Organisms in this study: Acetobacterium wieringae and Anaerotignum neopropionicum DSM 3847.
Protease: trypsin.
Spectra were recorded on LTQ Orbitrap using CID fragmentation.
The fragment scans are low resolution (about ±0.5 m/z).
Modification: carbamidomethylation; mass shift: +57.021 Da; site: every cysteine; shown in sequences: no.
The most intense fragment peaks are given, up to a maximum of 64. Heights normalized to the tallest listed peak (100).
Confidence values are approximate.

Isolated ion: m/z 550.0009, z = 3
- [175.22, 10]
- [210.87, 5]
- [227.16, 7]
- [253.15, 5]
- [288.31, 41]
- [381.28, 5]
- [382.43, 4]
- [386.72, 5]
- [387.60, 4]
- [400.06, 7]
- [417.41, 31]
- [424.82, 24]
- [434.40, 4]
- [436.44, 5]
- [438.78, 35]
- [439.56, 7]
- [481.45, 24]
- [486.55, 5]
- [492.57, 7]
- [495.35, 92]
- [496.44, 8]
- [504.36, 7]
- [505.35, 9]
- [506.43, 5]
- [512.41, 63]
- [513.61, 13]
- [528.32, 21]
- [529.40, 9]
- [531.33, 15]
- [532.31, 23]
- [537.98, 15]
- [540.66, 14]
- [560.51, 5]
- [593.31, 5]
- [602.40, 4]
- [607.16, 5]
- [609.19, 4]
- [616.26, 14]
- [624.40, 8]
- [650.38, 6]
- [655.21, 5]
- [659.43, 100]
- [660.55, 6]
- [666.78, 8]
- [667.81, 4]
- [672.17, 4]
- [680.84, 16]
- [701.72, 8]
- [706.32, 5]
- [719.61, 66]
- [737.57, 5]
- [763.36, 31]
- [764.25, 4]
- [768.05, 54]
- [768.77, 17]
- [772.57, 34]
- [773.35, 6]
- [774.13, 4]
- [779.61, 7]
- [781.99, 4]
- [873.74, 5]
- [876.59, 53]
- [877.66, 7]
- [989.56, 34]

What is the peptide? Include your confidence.
* LPERPIGILLEELR 99%

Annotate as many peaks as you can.
175.22 y1
288.31 y2
417.41 y3
438.78 b8²⁺
495.35 b9²⁺
512.41 y13³⁺
528.32 y4-H2O or y9²⁺
616.26 b11²⁺
655.21 y11²⁺
659.43 y5
660.55 y5 iso1
680.84 b12²⁺
719.61 y12²⁺
737.57 b13²⁺
768.05 y13²⁺
772.57 y6
876.59 b8
877.66 b8 iso1
989.56 b9

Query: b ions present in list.
b8, b9, b11, b12 and b13.